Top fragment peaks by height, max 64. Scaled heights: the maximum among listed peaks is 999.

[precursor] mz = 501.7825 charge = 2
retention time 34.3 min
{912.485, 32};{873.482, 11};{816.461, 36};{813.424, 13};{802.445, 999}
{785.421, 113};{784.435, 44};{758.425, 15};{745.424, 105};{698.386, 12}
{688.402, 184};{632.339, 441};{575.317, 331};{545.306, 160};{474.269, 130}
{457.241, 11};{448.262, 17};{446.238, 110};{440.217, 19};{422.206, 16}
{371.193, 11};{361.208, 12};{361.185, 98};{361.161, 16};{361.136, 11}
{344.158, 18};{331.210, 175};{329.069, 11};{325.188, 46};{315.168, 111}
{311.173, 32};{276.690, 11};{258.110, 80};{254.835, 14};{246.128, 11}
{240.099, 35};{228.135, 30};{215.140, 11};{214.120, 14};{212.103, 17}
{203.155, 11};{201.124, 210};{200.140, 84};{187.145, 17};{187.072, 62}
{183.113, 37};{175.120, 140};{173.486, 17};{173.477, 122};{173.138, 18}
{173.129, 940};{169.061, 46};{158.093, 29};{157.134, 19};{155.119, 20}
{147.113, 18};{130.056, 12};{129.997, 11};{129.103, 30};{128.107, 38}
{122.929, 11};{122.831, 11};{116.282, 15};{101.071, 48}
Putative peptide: TVNLTLGER (confident, 99%)
Modifications: none; Calculated mass: 1001.5506 Da; Protein match: Probable periplasmic serine endoprotease DegP-like (DVU_1468, Q72C16); Protein positions: 354-362; Order taken from the database: T1-V2, G7-E8
Labelled peaks: 158.093 is y1-17, 173.129 is a2, 175.120 is y1, 183.113 is b2-18, 187.145 is LT-28 internal, 200.140 is NL-28 internal, 201.124 is b2, 214.120 is VN internal, 215.140 is LT internal, 228.135 is NL internal, 315.168 is b3, 344.158 is y3-17, 361.185 is y3, 457.241 is y4-17, 474.269 is y4, 575.317 is y5, 688.402 is y6, 784.435 is y7-18, 785.421 is y7-17, 802.445 is y7
Apparently also in the isolation window: EGALSVDGVR/2 at m/z 501.76, with 187.072 is b2, 258.110 is b3, 331.210 is y3, 371.193 is b4, 446.238 is y4, 545.306 is y5, 632.339 is y6, 745.424 is y7, 816.461 is y8, 873.482 is y9

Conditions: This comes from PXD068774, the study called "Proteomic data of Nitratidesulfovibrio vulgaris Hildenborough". Source organism: Nitratidesulfovibrio vulgaris str. Hildenborough. Sample details: strain: Hildenborough DSM 644; material: whole cell pellet; treatment: no sulfamethoxazole; dose: 0 µM; medium: hydrogen, acetate, sulfate; time: day 31, late stationary phase; extract: tryptic digest of crude extract. Digestion protease: trypsin. Spectra were recorded on Orbitrap Fusion using HCD fragmentation.